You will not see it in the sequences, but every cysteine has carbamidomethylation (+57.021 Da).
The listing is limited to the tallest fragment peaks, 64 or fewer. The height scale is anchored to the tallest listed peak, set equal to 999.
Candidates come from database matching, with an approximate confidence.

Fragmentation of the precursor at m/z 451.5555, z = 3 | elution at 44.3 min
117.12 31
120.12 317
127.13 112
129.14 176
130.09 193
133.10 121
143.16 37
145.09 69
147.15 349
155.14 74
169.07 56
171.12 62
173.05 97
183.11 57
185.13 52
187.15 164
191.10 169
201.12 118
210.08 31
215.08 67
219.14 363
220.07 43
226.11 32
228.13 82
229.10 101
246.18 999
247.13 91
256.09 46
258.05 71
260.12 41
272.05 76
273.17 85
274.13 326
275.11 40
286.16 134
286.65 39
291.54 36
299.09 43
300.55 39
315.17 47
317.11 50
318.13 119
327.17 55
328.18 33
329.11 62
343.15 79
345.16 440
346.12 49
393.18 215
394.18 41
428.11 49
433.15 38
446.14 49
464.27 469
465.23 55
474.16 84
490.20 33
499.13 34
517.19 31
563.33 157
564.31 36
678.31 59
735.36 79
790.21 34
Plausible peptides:
  CLAEGSGDVAFVK (0.99)
Modified residues: only the fixed ones
Elemental formula: C58H93N15O20S
Calculated monoisotopic mass: 1351.6442 Da
Mass error: +0.3 ppm
Explained intensity: 62%
Cleavages seen: 10 of 12
Precursor neutral mass: 1351.645 Da
Order taken from the database: C1-L2, G5-S6
Interpreted peaks:
- 246.18: y2
- 464.27: y4
- 345.16: b3
- 147.15: y1
- 274.13: b2
- 120.12: imm(F)
- 393.18: y3
- 130.09: y1-NH3
- 129.14: y1-H2O
- 563.33: y5
- 133.10: a1
- 229.10: y2-NH3
- 173.05: b3^2
- 474.16: b4
- 228.13: y2-H2O
- 735.36: y7
- 678.31: y6
- 465.23: y4+i
- 327.17: b3-H2O
- 317.11: a3
- 256.09: b2-H2O
- 394.18: y3+i
- 564.31: y5+i
- 790.21: b8

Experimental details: The digest was prepared with trypsin. The fragments were produced by HCD. Fragment m/z values are accurate only to about 0.5.